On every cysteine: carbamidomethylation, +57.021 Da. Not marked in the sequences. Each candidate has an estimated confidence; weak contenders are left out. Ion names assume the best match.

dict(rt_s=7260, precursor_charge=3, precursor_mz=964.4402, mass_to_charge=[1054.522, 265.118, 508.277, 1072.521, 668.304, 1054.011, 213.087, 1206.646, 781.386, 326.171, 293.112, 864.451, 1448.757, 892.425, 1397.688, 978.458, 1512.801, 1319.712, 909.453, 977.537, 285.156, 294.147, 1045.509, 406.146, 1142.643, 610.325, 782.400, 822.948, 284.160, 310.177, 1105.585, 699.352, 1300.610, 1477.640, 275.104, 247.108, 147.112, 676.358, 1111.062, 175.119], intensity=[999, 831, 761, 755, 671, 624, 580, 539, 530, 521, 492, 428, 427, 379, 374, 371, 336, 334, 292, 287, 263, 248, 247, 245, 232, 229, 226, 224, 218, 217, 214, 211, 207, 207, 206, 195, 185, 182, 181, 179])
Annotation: 147.112 y1, 310.177 y2, 508.277 y4, 668.304 y5, 781.386 y6, 909.453 y7, 1072.521 y8, 1300.610 y10, 1397.688 y11, 699.352 y11++, 293.112 b2, 892.425 y7-NH3, 1054.522 y8-H2O, 275.104 b2-H2O, 406.146 b3-H2O, 265.118 a2, 213.087 internal-PD, 326.171 internal-PDI
Assignment: EYMAGNFSHLAEGSPDIYQLCPTYK (0.90)
Calculated monoisotopic mass: 2890.2942 Da | Mass error: +1.6 ppm | Intensity explained: 57% | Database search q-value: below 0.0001 | Taxon: Bdellovibrio bacteriovorus | Precursor neutral mass: 2890.299 Da

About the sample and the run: Experimental condition: organism: Bdellovibrio bacteriovorus; material: cells; extract: whole cell extract; method: Q Exactive, HCD, 120 min gradient. Cleavage enzyme: trypsin. MS/MS fragmentation: HCD.